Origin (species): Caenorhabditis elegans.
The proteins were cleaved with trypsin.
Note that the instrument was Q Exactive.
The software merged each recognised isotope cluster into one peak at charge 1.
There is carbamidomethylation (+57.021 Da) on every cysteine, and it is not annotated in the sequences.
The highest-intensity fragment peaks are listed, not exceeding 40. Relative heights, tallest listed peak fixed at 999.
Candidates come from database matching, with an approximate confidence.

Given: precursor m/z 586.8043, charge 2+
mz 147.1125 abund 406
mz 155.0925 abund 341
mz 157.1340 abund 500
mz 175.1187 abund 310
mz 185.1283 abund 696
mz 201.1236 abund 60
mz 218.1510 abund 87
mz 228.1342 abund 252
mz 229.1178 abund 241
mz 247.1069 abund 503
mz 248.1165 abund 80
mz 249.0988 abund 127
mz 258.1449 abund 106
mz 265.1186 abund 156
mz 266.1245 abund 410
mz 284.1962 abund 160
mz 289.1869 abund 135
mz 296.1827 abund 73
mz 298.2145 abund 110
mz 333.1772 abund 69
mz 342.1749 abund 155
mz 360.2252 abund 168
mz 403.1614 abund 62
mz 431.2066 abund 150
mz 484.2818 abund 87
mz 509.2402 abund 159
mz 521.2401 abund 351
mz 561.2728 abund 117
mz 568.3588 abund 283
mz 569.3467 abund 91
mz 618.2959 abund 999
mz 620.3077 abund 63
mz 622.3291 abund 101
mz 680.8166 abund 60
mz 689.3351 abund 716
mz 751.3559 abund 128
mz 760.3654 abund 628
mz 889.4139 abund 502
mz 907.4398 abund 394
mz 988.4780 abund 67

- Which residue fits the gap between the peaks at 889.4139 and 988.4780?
  That is a gap of 99.0641, so it matches valine (V) (residue mass 99.0684).

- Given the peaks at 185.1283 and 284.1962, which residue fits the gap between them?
  A difference of 99.0679 is observed; it matches valine (V), residue mass 99.0684.

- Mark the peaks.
  m/z 175.1187: y1
m/z 561.2728: y6
m/z 618.2959: y7
m/z 689.3351: y8
m/z 760.3654: y9
m/z 889.4139: y10
m/z 988.4780: y11
m/z 185.1283: b2
m/z 284.1962: b3
m/z 484.2818: b5
m/z 157.1340: a2
m/z 201.1236: internal VQ[Deamidated]-28
m/z 229.1178: internal VQ[Deamidated]

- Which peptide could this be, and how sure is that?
  ALVQ[Deamidated]AAGSGANGR
Conf.: secure

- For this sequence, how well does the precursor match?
  The deviation from the calculated m/z of 586.8046 is -0.4 ppm.

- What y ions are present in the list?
  y1, y6, y7, y8, y9, y10 and y11.

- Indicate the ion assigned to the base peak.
  At m/z 618.2959 the ion is y7, which denotes the last 7 residues (GSGANGR), charge 1+.